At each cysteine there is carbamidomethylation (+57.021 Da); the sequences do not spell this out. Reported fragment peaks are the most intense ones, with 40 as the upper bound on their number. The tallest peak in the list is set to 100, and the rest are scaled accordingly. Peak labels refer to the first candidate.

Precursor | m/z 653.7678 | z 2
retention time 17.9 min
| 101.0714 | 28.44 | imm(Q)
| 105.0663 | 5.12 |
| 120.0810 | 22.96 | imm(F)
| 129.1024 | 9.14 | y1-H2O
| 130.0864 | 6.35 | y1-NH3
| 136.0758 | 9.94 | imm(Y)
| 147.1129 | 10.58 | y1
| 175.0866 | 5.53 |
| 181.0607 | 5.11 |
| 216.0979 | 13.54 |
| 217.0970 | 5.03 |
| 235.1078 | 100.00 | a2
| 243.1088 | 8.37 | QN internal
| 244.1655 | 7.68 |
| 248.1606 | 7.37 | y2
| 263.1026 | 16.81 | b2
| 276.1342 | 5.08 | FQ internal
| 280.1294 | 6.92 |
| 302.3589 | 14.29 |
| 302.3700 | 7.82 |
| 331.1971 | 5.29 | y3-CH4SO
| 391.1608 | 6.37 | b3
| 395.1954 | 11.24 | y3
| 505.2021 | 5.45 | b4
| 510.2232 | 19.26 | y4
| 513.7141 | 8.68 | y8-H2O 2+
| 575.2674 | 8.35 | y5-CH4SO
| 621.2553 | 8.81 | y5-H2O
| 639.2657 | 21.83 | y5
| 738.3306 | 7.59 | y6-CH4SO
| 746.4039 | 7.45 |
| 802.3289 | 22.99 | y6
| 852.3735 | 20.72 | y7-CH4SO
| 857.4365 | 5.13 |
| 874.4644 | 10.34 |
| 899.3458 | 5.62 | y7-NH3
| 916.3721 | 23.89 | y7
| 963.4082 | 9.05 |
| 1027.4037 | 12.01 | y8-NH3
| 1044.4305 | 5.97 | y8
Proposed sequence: DFQNYEDM[Oxidation]TK
Estimated confidence: 0.99
PTMs: oxidation on M8; Molecular formula: C55H79N13O22S; Calculated mass: 1305.5183 Da; Explained intensity: 80%; Bond coverage: 8 of 9; Measured neutral mass: 1305.521 Da; Cleavage: one end was not made by the enzyme; Stretches of unproven order: D1-F2

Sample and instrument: The sample comes from Legionella pneumophila. Protein digestion was performed with trypsin. Instrument and fragmentation method: Q Exactive, HCD.